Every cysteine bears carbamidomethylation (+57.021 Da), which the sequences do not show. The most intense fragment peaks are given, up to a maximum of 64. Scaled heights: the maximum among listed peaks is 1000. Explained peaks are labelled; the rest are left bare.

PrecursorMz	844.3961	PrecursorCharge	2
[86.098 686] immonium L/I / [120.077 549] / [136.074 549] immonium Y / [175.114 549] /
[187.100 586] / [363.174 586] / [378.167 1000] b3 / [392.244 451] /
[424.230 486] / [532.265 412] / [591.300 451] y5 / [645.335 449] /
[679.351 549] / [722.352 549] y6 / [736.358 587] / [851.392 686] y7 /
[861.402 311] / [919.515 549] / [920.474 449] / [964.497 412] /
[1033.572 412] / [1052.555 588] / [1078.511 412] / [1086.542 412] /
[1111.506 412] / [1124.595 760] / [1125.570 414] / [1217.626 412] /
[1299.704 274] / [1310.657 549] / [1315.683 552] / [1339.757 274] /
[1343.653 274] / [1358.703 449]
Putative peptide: DVYAQFLEMTDDKL
Confidence in the match: 0.90
Chemical formula: C75H114N16O26S
Precursor error: -2.0 ppm
Bond coverage: 4 of 13
Observed mass: 1686.778 Da

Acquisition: The biological material was derived from Homo sapiens. Conditions of this sample: material: induced pluripotent stem cells; strain: 32R1-P32. Digestion was done with trypsin. Spectra from TripleTOF 5600.